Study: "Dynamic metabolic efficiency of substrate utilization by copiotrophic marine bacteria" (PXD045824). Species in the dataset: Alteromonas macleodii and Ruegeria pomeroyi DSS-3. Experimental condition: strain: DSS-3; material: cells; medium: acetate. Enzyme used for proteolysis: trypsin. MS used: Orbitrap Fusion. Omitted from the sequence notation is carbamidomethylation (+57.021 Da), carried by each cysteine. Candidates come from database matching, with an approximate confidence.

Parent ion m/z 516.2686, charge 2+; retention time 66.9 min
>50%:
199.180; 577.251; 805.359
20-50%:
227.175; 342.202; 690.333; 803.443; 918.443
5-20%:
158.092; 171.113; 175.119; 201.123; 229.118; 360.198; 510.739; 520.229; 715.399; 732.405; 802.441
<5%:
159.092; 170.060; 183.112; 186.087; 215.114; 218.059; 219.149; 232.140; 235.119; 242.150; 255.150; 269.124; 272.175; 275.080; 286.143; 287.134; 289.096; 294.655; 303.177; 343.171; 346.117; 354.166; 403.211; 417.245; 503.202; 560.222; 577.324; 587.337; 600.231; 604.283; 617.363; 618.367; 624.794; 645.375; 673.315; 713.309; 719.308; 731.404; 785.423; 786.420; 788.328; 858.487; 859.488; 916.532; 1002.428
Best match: ILDLGCGAGR - 0.99
Formula: C42H74N14O14S | Monoisotopic mass: 1030.5230 Da | Error: -0.3 ppm | Matched intensity: 77% | Bonds covered: 9 of 9 | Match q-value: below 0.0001 | Observed mass: 1030.523 Da | Stretches of unproven order: none
Interpreted peaks: 805.359 -> y8 | 199.180 -> a2 | 577.251 -> y6 | 690.333 -> y7 | 227.175 -> b2 | 342.202 -> b3 | 918.443 -> y9 | 175.119 -> y1 | 520.229 -> y5 | 201.123 -> int(LD-CO) | 360.198 -> y4 | 171.113 -> int(LG) | 229.118 -> int(LD) | 158.092 -> y1-NH3 | 186.087 -> int(GAG) | 788.328 -> y8-NH3 | 560.222 -> y6-NH3 | 232.140 -> y2 | 215.114 -> y2-NH3 | 503.202 -> y5-NH3 | 343.171 -> y4-NH3 | 346.117 -> int(GCGA) | 218.059 -> int(GC) | 275.080 -> int(GCG) | 303.177 -> y3 | 289.096 -> int(CGA)
Likely also present: LLANTVIER [z=2] - 417.245 -> y3 | 617.363 -> y5 | 731.404 -> y6 | 802.441 -> y7